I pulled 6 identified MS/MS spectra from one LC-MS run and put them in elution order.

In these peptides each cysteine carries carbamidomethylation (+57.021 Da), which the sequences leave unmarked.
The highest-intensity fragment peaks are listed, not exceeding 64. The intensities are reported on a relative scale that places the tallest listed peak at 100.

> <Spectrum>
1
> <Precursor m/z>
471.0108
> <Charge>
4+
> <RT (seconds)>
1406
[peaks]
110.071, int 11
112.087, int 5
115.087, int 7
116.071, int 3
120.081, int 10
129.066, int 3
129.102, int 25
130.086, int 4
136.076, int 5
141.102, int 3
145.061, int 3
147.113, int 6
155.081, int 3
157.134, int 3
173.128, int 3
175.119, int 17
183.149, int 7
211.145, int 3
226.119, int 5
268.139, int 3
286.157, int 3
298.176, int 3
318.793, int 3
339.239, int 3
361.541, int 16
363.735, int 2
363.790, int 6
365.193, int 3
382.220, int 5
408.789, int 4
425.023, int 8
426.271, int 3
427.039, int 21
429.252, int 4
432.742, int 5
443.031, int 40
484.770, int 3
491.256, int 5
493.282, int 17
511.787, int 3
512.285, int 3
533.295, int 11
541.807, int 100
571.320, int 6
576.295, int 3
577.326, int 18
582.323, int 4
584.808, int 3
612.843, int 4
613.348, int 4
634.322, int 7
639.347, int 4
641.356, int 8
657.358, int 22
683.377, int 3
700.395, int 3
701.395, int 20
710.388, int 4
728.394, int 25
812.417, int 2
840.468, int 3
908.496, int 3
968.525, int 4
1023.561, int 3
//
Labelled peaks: 112.087 [imm(R-NH3)] | 129.066 [int GA] | 145.061 [int SG] | 175.119 [y1] | 183.149 [int PL-CO] | 211.145 [int PL] | 226.119 [int PQ] | 298.176 [int PLS] | 339.239 [b3] | 361.541 [y9^3+] | 382.220 [int PQR] | 426.271 [b4] | 429.252 [y7^2+] | 484.770 [y8-NH3^2+] | 491.256 [y4] | 493.282 [y8^2+] | 533.295 [y9-NH3^2+] | 541.807 [y9^2+] | 577.326 [y10^2+] | 582.323 [b6-H2O] | 612.843 [y11^2+] | 613.348 [y11^2+ isotope] | 639.347 [b13^2+] | 641.356 [y12^2+] | 657.358 [b7] | 683.377 [y6-H2O] | 700.395 [a8] | 701.395 [y6] | 710.388 [b8-H2O] | 728.394 [b8] | 840.468 [y7-NH3] | 968.525 [y8-NH3]
Hits:
* KPLSSSGAAPQRPISTQR (prob. 99%)
Theoretical neutral mass: 1880.0228 Da
Species: Oryctolagus cuniculus

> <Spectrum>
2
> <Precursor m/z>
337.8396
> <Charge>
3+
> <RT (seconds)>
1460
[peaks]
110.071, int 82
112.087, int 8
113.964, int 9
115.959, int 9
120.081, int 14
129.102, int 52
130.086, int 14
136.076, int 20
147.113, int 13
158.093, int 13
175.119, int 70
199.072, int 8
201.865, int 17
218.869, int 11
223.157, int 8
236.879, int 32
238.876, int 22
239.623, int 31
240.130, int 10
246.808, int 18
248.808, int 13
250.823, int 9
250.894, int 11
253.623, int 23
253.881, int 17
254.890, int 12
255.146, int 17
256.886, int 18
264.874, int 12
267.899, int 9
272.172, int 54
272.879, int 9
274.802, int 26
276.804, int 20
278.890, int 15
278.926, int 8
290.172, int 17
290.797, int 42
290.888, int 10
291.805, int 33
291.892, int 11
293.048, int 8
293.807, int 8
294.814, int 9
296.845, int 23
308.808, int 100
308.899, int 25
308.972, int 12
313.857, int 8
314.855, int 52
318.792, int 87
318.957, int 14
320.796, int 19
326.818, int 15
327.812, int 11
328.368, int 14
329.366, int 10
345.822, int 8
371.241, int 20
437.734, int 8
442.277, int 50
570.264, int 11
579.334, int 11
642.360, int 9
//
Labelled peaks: 110.071 [imm(H)] | 112.087 [imm(R-NH3)] | 158.093 [y1-NH3] | 175.119 [y1] | 255.146 [y2-NH3] | 272.172 [y2] | 290.172 [y5^2+] | 371.241 [y3] | 442.277 [y4] | 579.334 [y5]
Hits:
* M[Oxidation]GDLHAVPR (prob. 99%)
Theoretical neutral mass: 1010.4967 Da
Species: Oryctolagus cuniculus

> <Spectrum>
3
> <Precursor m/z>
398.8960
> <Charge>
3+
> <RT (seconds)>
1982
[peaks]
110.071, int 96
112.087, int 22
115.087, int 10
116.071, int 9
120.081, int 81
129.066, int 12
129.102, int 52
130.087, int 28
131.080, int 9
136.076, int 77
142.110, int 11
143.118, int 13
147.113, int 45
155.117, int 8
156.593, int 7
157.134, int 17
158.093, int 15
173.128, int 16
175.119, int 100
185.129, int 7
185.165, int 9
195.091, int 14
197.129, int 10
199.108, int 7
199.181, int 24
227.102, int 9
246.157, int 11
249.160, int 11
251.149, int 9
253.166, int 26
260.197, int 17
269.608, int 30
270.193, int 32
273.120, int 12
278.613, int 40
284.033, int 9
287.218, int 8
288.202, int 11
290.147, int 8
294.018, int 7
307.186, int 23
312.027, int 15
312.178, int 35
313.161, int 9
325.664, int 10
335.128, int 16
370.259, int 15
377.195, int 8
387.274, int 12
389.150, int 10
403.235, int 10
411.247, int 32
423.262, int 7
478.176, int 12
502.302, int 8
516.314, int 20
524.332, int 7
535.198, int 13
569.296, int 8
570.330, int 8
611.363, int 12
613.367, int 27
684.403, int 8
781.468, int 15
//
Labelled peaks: 110.071 [imm(H)] | 112.087 [imm(R-NH3)] | 136.076 [imm(Y)] | 156.593 [y2^2+] | 158.093 [y1-NH3] | 175.119 [y1] | 249.160 [a2] | 312.178 [y2] | 411.247 [y3] | 516.314 [y9^2+] | 524.332 [y4] | 611.363 [y5] | 781.468 [y7]
Hits:
* YLHGLSIVHR (prob. 99%)
Theoretical neutral mass: 1193.6669 Da
Species: Oryctolagus cuniculus

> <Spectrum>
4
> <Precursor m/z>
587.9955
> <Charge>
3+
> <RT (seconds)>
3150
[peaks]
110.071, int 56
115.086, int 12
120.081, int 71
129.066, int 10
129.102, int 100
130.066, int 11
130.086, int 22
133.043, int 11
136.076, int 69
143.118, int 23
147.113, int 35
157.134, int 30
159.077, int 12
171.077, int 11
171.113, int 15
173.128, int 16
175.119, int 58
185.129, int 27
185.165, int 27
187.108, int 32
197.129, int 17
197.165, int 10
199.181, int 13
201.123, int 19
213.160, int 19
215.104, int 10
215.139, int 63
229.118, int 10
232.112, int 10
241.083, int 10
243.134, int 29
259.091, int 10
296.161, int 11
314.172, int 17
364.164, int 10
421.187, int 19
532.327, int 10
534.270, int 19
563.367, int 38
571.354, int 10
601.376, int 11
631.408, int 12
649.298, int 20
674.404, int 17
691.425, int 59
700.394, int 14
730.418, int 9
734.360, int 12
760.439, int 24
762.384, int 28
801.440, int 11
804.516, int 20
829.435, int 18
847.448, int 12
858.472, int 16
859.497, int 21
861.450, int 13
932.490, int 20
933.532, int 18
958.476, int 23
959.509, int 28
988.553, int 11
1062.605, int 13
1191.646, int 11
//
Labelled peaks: 120.081 [imm(F)] | 129.102 [y1-H2O] | 130.086 [y1-NH3] | 147.113 [y1] | 563.367 [y4] | 571.354 [b5] | 674.404 [y5-NH3] | 691.425 [y5] | 700.394 [b6] | 801.440 [a7] | 804.516 [y6] | 829.435 [b7] | 958.476 [b8] | 1062.605 [y8] | 1191.646 [y9]
Hits:
* KIESLEEEIQFLRK (prob. 99%)
Theoretical neutral mass: 1760.9672 Da
Species: Oryctolagus cuniculus

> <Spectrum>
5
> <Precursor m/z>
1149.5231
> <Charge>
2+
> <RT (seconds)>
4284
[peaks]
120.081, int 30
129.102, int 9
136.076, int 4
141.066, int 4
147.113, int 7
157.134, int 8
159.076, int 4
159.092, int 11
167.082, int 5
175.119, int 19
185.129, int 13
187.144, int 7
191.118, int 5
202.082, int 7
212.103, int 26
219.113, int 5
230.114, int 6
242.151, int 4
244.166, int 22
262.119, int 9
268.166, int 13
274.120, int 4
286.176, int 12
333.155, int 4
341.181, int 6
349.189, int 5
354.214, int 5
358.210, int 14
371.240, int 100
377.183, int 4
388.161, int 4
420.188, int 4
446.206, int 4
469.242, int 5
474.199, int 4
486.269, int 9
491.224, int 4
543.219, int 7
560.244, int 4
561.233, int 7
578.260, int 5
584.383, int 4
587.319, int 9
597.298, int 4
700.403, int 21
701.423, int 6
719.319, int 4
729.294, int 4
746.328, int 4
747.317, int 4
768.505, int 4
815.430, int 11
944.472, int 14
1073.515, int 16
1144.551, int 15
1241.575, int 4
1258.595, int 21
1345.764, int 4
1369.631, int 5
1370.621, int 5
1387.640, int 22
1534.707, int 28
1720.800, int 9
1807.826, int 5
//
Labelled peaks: 120.081 [imm(F)] | 141.066 [b2-H2O] | 159.076 [b2] | 159.092 [imm(W)] | 175.119 [y1] | 191.118 [int AF-CO] | 202.082 [int NS] | 212.103 [b3-H2O] | 219.113 [int AF] | 230.114 [b3] | 262.119 [int FN] | 274.120 [int SW] | 333.155 [int AFN] | 349.189 [a4] | 354.214 [y3-NH3] | 371.240 [y3] | 377.183 [b4] | 388.161 [int NSW] | 420.188 [int SAFN] | 469.242 [y4-NH3] | 474.199 [b5-NH3] | 486.269 [y4] | 491.224 [b5] | 560.244 [b6-H2O] | 561.233 [b6-NH3] | 578.260 [b6] | 587.319 [y5] | 700.403 [y6] | 746.328 [b7-H2O] | 747.317 [b7-NH3] | 815.430 [y7] | 944.472 [y8] | 1073.515 [y9] | 1144.551 [y10] | 1241.575 [y11-NH3] | 1258.595 [y11] | 1369.631 [y12-H2O] | 1370.621 [y12-NH3] | 1387.640 [y12] | 1534.707 [y13] | 1720.800 [y14] | 1807.826 [y15]
Hits:
* ASAFNSWFENAEEDLTDPVR (prob. 99%)
Theoretical neutral mass: 2297.0237 Da
Species: Oryctolagus cuniculus
Probably mixed in: LATLGGSQALGLDNEIGNFEVGKEFDALLINPK [z=3] - 147.113 [y1] | 185.129 [b2] | 244.166 [y2] | 286.176 [b3] | 358.210 [y3] | 584.383 [y5] | 768.505 [y7]

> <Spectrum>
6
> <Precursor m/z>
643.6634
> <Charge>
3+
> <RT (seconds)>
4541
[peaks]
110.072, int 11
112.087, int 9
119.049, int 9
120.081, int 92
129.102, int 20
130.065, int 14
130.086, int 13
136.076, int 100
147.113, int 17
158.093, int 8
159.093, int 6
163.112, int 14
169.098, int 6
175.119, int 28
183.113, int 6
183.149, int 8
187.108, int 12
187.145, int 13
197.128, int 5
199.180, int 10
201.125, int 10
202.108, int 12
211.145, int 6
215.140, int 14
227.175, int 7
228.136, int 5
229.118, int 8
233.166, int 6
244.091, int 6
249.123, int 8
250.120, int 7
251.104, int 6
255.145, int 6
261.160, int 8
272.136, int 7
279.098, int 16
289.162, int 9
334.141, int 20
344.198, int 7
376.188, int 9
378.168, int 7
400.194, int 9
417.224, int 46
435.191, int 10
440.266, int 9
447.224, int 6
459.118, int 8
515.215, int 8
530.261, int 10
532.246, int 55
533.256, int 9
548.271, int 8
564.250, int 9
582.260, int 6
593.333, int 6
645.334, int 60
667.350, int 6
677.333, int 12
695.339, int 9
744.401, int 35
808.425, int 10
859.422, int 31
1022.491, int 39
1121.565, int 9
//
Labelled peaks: 112.087 [imm(R-NH3)] | 120.081 [imm(F)] | 136.076 [imm(Y)] | 158.093 [y1-NH3] | 175.119 [y1] | 187.145 [a2] | 197.128 [b2-H2O] | 201.125 [int LD-CO] | 215.140 [b2] | 229.118 [int LD] | 233.166 [int FL-CO] | 244.091 [int DQ] | 249.123 [int TF] | 251.104 [int YD-CO] | 261.160 [int FL] | 272.136 [y2-NH3] | 279.098 [int YD] | 289.162 [y2] | 334.141 [int FAD] | 344.198 [b3-H2O] | 376.188 [int DFL] | 378.168 [int VYD] | 400.194 [y3-NH3] | 417.224 [y3] | 435.191 [int TFAD] | 447.224 [int ADFL] | 515.215 [y4-NH3] | 530.261 [b5-H2O] | 532.246 [y4] | 548.271 [b5] | 645.334 [y5] | 667.350 [a6] | 677.333 [b6-H2O] | 695.339 [b6] | 744.401 [y6] | 808.425 [b7] | 859.422 [y7] | 1022.491 [y8] | 1121.565 [y9]
Hits:
* ITFADFLVYDVLDQNR (prob. 99%)
Theoretical neutral mass: 1927.9680 Da

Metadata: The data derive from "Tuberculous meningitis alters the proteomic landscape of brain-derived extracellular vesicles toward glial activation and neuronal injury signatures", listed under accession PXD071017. The sample is from Oryctolagus cuniculus. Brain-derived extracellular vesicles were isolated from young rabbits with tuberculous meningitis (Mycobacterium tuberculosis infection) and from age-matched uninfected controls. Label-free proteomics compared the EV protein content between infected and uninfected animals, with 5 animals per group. Recorded for this sample: material: brain-derived extracellular vesicles. The peptides result from digestion with trypsin. For these measurements the instrument was Orbitrap Exploris 240.